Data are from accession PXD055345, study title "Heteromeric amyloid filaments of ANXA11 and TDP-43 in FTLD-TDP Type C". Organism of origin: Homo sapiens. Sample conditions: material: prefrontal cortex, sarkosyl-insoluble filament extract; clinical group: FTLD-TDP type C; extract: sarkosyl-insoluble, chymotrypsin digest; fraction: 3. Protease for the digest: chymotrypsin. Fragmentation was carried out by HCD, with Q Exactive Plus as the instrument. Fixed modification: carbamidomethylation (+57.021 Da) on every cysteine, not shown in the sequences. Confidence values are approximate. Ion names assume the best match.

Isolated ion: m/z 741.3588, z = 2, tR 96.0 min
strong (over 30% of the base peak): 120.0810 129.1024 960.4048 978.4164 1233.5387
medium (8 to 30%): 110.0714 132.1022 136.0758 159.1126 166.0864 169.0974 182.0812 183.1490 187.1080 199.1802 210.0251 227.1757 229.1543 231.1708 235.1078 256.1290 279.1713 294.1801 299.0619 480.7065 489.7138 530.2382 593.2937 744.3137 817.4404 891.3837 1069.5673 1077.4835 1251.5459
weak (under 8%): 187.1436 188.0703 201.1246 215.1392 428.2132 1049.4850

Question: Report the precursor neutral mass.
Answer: Subtract 1.00728 from the m/z and multiply the result by 2: 1480.703 Da.

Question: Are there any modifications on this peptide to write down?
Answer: None to report.

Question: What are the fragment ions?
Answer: 132.1022 (y1 +L), 231.1708 (y2 +V), 744.3137 (b6), 891.3837 (b7 +F), 978.4164 (b8 +S), 489.7138 (b8(2+)), 1077.4835 (b9 +V), 1251.5459 (b11 +SS), 960.4048 (b8-H2O), 480.7065 (b8-H2O(2+)), 530.2382 (b9-H2O(2+)), 1233.5387 (b11-H2O), 201.1246 (a2), 1049.4850 (a9), 159.1126 (int(SV-CO)), 169.0974 (int(SV-H2O)), 187.1080 (int(SV)), 235.1078 (int(FS)), 120.0810 (immonium F)

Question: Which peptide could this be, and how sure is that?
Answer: DLRDDEFSVSSVL
Probability correct: 99%
Not ruled out: -